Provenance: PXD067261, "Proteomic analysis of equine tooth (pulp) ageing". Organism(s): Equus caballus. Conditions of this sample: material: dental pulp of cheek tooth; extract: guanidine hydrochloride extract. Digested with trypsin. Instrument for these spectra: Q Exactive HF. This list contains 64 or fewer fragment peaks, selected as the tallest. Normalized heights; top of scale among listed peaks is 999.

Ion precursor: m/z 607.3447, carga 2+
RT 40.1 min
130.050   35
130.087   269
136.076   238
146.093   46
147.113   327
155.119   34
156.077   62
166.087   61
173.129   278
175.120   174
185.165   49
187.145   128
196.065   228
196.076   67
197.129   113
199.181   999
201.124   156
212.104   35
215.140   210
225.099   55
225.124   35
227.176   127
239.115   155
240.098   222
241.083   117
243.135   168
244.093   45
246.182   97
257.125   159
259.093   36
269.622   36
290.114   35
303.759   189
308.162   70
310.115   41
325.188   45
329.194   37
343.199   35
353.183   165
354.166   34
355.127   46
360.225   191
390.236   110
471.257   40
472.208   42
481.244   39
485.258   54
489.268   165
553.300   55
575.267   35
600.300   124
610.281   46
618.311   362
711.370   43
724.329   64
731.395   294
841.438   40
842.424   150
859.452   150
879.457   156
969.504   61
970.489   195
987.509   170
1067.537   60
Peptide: LIQQIEENVK
Certainty: high
Calculated monoisotopic mass: 1212.6714 Da
Mass error: +2.8 ppm
Explained intensity: 58%
Protein match: Transcobalamin 1 (TCN1, A0A9L0T6I6)
Taxon: Equus caballus
Neutral mass: 1212.675 Da
Peak assignments: 130.087 -> y1-NH3; 147.113 -> y1; 199.181 -> a2; 215.140 -> internal IE-CO; 225.124 -> internal IE-H2O; 227.176 -> b2; 241.083 -> internal EE-H2O; 243.135 -> internal IE; 244.093 -> internal EN; 246.182 -> y2; 257.125 -> internal QQ; 259.093 -> internal EE; 343.199 -> y3-NH3; 360.225 -> y3; 471.257 -> y4-H2O; 472.208 -> internal EENV; 485.258 -> y8-H2O^2+; 489.268 -> y4; 600.300 -> y5-H2O; 618.311 -> y5; 731.395 -> y6; 841.438 -> y7-H2O; 842.424 -> y7-NH3; 859.452 -> y7; 969.504 -> y8-H2O; 970.489 -> y8-NH3; 987.509 -> y8
Another precursor seems to contribute: LSLEGDHSTPASAYGSVK (3+, m/z 606.97): 201.124 -> b2; 390.236 -> y4; 553.300 -> y5; 711.370 -> y7; 879.457 -> y9; 1067.537 -> y11